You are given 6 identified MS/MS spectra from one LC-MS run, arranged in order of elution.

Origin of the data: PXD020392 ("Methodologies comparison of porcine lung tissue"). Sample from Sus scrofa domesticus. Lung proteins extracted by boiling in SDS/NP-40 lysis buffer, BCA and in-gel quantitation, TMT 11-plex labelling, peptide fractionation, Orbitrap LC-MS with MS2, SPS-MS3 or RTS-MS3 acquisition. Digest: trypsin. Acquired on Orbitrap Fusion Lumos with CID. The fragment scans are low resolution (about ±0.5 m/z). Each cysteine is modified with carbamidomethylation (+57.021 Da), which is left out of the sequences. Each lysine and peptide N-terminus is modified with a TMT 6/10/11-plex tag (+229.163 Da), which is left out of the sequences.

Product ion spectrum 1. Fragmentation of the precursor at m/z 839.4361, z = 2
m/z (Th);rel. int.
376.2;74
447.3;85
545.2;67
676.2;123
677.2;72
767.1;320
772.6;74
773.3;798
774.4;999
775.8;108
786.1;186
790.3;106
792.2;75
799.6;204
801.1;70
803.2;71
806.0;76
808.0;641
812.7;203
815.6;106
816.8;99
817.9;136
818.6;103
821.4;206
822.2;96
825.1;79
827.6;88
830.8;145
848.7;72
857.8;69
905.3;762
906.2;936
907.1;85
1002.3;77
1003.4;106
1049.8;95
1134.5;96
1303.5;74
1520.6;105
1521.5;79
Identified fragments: {"773.3": "y6", "905.3": "b7", "676.2": "b4 or y5", "790.3": "b6", "447.3": "y2", "1002.3": "b8", "376.2": "y1"}
Peptide candidates: {"TSEEGGDPASAAK": 0.99}

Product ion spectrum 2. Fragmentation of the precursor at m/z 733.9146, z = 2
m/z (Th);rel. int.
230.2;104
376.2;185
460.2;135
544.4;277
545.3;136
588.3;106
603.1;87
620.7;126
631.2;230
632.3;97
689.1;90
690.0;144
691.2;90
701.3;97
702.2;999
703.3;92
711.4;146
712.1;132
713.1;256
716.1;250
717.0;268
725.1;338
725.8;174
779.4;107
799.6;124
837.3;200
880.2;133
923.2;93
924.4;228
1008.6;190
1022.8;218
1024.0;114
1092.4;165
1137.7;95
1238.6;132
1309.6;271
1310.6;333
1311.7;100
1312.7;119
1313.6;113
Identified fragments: {"725.1": "precursor-H2O^2", "544.4": "y3", "631.2": "y4", "376.2": "y1", "460.2": "b2", "588.3": "b3", "632.3": "y4 13C", "923.2": "b6"}
Peptide candidates: {"TEQTFSPAK": 0.90}

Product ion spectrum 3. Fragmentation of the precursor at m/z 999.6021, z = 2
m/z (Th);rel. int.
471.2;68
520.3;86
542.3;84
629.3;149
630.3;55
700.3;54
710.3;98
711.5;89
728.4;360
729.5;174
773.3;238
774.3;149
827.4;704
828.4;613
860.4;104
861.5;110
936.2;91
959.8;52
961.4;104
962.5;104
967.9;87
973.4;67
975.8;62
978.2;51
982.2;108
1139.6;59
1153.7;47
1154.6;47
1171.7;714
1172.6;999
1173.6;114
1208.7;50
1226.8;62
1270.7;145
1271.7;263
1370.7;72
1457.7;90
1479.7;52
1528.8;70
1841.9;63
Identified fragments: {"1171.7": "y10", "827.4": "b6", "728.4": "b5", "773.3": "y6", "729.5": "b5 13C", "629.3": "b4", "774.3": "y6 13C", "1270.7": "y11", "961.4": "y8", "860.4": "y7", "710.3": "b5-H2O", "520.3": "y3", "542.3": "b3", "471.2": "b2", "630.3": "b4 13C", "700.3": "a5", "1208.7": "b10-NH3", "1153.7": "y10-H2O"}
Peptide candidates: {"LQASVVPLTSPGVSGK": 0.99}

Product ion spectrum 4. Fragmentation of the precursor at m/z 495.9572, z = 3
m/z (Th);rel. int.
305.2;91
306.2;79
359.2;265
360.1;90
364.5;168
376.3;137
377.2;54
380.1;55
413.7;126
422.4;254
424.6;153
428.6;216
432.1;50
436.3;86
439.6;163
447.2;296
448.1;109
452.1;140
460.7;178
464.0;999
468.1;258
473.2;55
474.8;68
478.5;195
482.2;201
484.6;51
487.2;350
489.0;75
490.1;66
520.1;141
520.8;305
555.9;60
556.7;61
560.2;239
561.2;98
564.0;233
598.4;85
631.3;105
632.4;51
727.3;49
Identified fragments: {"464.0": "b7^2", "520.8": "b8^2", "447.2": "y4", "560.2": "y5", "564.0": "b9^2", "428.6": "b6^2", "448.1": "y4 13C", "631.3": "y6", "561.2": "y5 13C", "598.4": "b4", "380.1": "y7^2", "632.4": "y6 13C", "727.3": "b5"}
Peptide candidates: {"AALLEQALSNAR": 0.90}

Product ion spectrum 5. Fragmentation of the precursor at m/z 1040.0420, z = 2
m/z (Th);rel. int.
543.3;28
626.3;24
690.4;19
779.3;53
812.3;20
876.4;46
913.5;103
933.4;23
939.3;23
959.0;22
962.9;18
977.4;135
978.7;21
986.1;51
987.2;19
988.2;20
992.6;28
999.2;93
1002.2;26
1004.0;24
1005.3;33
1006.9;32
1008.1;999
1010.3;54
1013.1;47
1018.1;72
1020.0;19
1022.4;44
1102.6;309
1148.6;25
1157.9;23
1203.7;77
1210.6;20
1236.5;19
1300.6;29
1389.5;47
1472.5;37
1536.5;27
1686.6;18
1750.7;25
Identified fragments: {"1102.6": "y10", "977.4": "b6", "779.3": "y7", "1389.5": "y12", "876.4": "b5", "1005.3": "y9", "1300.6": "b9", "543.3": "b3", "1536.5": "y13", "1750.7": "y15", "690.4": "b4"}
Peptide candidates: {"VTIM[Oxidation]WTPPESPVTGYR": 0.90}

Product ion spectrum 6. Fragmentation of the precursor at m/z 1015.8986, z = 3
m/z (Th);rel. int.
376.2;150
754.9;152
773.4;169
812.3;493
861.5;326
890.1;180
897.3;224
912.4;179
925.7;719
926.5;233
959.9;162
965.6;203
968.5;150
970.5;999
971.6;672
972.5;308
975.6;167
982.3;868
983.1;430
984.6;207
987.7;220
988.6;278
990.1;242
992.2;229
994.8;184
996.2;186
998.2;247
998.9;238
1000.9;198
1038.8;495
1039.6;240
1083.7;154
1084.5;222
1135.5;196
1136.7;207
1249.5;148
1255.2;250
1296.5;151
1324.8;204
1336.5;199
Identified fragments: {"970.5": "y7", "982.3": "b17^2", "925.7": "b16^2", "971.6": "y7 13C", "1038.8": "b18^2", "812.3": "b13^2", "861.5": "b14^2", "998.2": "y17^2", "1324.8": "y11", "890.1": "b15^2", "1083.7": "y8", "754.9": "b12^2", "376.2": "y1"}
Peptide candidates: {"GLPAPWISFHGDDVGALLPTPDLAK": 0.90}